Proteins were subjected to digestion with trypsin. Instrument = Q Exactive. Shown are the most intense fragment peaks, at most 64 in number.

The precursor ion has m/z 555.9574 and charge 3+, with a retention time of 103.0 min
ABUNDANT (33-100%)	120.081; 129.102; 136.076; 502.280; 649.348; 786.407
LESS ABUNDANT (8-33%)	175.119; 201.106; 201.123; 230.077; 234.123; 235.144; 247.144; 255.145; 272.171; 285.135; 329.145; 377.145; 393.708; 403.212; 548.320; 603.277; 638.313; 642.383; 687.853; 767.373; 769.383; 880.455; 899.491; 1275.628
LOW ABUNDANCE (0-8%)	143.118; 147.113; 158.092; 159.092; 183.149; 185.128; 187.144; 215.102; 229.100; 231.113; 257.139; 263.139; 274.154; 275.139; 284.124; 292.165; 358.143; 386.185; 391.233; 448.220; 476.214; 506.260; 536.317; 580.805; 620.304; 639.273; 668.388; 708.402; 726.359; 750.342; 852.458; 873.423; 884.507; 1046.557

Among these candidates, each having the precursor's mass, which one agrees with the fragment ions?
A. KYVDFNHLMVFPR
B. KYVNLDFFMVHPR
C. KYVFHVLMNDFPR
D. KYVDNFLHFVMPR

D

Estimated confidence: 99%
Labelled peaks:
120.081	imm. F
136.076	imm. Y
158.092	y1-NH3
175.119	y1
201.106	internal MP-CO
215.102	internal VD
229.100	internal MP
230.077	internal DN
235.144	internal YV-CO
247.144	internal FV
255.145	y2-NH3
257.139	internal HF-CO
263.139	internal YV
272.171	y2
274.154	b2-H2O
275.139	b2-NH3
285.135	internal HF
292.165	b2
329.145	internal VDN
377.145	internal DNF
386.185	y3-NH3
391.233	b3
393.708	y6(2+)
403.212	y3
476.214	internal VDNF
502.280	y4
506.260	b4
580.805	y9(2+)
603.277	b5-NH3
620.304	b5
638.313	y10(2+)
649.348	y5
687.853	y11(2+)
750.342	b6-NH3
767.373	b6
769.383	y12(2+)
786.407	y6
852.458	a7
880.455	b7
899.491	y7
1046.557	y8
1275.628	y10